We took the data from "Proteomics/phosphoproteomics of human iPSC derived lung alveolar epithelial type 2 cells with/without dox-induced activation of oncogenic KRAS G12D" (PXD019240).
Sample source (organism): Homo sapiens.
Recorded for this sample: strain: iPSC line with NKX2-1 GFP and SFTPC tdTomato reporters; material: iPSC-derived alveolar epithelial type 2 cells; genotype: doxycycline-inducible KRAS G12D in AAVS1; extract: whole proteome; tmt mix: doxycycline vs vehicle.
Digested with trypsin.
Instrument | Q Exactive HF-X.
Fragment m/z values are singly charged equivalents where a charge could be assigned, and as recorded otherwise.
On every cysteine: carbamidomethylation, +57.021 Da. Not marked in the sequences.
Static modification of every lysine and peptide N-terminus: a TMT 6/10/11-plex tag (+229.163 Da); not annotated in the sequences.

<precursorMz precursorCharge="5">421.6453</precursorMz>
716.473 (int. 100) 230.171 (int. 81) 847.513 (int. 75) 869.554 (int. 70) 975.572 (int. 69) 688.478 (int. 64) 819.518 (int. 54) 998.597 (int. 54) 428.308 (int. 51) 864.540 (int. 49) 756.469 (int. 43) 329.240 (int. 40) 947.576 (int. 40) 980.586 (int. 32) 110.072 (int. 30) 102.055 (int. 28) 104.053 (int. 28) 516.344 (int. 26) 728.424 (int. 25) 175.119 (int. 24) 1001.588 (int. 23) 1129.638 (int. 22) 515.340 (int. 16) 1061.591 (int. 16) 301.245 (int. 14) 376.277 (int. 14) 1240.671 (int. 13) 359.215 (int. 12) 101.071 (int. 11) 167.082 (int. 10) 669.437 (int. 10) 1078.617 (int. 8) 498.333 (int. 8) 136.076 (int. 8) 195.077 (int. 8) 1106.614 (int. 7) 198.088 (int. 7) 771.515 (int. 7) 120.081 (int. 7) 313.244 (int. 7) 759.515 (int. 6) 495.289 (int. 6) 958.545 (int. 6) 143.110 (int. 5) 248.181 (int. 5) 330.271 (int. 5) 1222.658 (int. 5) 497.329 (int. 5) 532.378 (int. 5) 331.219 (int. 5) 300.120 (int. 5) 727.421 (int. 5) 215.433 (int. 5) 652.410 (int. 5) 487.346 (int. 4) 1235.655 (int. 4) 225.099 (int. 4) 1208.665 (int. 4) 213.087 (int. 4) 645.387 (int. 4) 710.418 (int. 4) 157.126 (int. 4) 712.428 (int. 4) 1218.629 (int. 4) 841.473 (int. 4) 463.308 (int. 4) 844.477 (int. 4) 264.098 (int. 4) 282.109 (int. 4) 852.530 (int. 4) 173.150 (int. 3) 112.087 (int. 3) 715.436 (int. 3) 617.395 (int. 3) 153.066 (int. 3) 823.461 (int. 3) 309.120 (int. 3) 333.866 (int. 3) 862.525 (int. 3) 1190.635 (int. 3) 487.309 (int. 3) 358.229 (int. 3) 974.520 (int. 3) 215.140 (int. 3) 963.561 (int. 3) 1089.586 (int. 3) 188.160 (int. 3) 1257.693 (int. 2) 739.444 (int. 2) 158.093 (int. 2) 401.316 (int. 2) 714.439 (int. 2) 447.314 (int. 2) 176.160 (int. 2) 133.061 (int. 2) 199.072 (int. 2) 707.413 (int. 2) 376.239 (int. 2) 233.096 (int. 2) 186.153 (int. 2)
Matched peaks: {"b2": 716.473, "cleaved tag": 230.171, "b3": 847.513, "y5": 869.554, "b4": 975.572, "a2": 688.478, "a3": 819.518, "y6": 998.597, "y4": 756.469, "a4": 947.576, "y6-H2O": 980.586, "imm. H": 110.072, "imm. E": 102.055, "imm. M": 104.053, "y1": 175.119, "y7": 1129.638, "y8-NH3": 1240.671, "b1": 359.215, "imm. Q": 101.071, "y3": 669.437, "a5": 1078.617, "b5": 1106.614, "b4-NH3": 958.545, "y2": 532.378, "a1": 331.219, "y3-NH3": 652.410, "b6": 1235.655, "internal SH": 225.099, "b6-NH3": 1218.629, "y5-NH3": 852.530, "imm. R-NH3": 112.087, "b5-NH3": 1089.586, "y8": 1257.693, "y4-NH3": 739.444, "y1-NH3": 158.093}
Candidate sequences:
  EKMQMELSHKR: very high, 99%
Mods: only the fixed ones
Formula: C82[13C]12H161N22[15N]3O24S2
Monoisotopic mass: 2103.1901 Da
Matched intensity: 65%
Precursor neutral mass: 2103.190 Da